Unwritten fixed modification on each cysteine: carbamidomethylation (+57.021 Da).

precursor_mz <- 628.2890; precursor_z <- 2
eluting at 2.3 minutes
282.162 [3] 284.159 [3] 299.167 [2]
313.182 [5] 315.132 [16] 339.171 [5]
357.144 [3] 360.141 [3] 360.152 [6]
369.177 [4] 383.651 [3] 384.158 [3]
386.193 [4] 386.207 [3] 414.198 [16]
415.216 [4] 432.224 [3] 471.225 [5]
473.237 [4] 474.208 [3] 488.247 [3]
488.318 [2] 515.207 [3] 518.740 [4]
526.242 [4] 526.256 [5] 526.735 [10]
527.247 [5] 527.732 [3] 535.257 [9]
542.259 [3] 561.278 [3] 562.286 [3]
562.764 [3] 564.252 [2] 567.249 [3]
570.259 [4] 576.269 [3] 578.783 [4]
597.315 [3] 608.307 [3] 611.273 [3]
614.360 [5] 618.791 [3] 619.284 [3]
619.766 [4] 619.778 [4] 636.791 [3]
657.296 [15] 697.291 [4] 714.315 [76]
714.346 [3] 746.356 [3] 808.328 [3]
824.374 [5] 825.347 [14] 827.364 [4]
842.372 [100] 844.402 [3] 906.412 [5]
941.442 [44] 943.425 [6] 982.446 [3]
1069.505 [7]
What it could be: {"DAQVQGSEEHR": "99%"}
Chemical formula: C49H78N18O21
Error: +3.6 ppm
Intensity explained: 68%
Bond coverage: 6 of 10
Protein match: Uncharacterized protein (EDS130_LOCUS19577, A0A814UFH8)
Protein positions: 116-126
Order taken from the database: D1-A2, E8-R11
Annotation: 315.132 -> b3+; 414.198 -> b4+; 471.225 -> y8++; 526.256 -> y9-H2O++; 526.735 -> y9-NH3++; 535.257 -> y9++; 542.259 -> b5+; 570.259 -> y4+; 619.284 -> precursor-H2O++; 619.778 -> precursor-NH3++; 657.296 -> y5+; 697.291 -> y6-NH3+; 714.315 -> y6+; 824.374 -> y7-H2O+; 825.347 -> y7-NH3+; 842.372 -> y7+; 941.442 -> y8+; 1069.505 -> y9+

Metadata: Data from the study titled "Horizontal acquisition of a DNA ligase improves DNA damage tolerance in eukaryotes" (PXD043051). Biological source: Adineta vaga. Conditions of this sample: material: whole animal soluble protein extract. Peptides were produced with trypsin as the protease. The peptides were measured on timsTOF Pro.